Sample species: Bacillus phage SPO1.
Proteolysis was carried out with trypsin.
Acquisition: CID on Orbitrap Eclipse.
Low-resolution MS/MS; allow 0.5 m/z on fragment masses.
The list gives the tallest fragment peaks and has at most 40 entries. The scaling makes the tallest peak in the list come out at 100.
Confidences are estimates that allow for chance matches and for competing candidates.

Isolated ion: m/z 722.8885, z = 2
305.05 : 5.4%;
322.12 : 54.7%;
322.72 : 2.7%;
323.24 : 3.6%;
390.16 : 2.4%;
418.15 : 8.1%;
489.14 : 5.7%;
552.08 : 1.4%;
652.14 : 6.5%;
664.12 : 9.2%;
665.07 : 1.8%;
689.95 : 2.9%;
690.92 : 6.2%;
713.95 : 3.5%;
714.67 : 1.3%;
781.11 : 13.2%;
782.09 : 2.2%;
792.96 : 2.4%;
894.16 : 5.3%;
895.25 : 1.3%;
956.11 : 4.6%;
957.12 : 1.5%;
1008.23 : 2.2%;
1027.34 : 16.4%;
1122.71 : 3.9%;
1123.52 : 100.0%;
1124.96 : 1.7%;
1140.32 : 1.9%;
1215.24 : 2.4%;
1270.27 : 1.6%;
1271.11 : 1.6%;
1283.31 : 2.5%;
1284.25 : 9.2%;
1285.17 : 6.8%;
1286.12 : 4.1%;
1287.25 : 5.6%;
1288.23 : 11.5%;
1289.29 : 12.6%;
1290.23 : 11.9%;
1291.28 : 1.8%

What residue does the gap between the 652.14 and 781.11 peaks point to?
Taking the difference yields 128.97, in agreement with glutamate (E), residue mass 129.04.

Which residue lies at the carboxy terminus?
It is arginine (R).

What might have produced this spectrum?
[TMTpro]-LAYEINDFR - 99%

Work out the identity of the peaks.
y2-NH3 305.05; y2 322.12; a1 390.16; b1 418.15; b2 489.14; b3 652.14; y5 664.12; y5 M+1 665.07; b4 781.11; b4 M+1 782.09; b5 894.16; b5 M+1 895.25; y7 956.11; y7 M+1 957.12; b6 1008.23; y8 1027.34; b7 1123.52

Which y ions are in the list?
y2, y5, y7 and y8.

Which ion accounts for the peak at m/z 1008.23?
m/z 1008.23 is identified as b6, representing the first 6 residues (LAYEIN), charge 1+.

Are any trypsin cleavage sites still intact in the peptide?
Missed sites: 0.

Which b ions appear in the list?
b1, b2, b3, b4, b5, b6 and b7.